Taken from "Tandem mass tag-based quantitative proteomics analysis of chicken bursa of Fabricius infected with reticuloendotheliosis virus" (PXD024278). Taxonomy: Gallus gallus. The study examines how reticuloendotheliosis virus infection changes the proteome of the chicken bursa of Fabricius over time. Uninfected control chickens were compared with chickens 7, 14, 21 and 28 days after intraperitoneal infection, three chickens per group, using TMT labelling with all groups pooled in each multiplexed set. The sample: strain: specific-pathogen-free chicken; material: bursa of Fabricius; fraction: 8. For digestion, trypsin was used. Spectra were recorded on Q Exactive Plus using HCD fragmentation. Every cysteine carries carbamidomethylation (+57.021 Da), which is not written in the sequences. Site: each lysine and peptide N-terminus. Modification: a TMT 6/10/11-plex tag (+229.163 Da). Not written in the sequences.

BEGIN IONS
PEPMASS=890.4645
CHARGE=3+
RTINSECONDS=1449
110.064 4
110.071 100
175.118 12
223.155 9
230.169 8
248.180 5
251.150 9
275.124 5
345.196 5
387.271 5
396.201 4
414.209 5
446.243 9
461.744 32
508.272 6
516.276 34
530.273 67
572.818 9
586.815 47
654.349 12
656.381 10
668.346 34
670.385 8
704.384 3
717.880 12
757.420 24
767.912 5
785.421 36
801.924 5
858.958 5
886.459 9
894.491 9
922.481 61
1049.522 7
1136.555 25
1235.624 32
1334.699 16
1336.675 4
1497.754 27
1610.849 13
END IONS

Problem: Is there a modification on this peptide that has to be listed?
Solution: No modification to report.

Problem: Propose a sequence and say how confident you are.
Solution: DTPLEHHLYVVSYESPGEIVR (0.99)

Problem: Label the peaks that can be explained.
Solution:
110.071	immonium H
530.273	b7 2+
922.481	b6
586.815	b8 2+
785.421	b5
668.346	b9 2+
461.744	b6 2+
1235.624	y11
1497.754	y13
1136.555	y10
757.420	y7
1334.699	y12
1610.849	y14
175.118	y1
717.880	b10 2+
656.381	b4
894.491	a6
446.243	b2
251.150	internal HL
886.459	y8
223.155	internal HL-CO
230.169	whole tag
670.385	y6
1049.522	y9
345.196	b1
387.271	y3
275.124	internal HH
801.924	b12-H2O 2+

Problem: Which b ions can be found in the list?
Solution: b1, b2, b4, b5, b6, b7, b8, b9 and b10.

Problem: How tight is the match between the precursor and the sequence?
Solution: The calculated m/z is 890.4639, so the error is +0.6 ppm.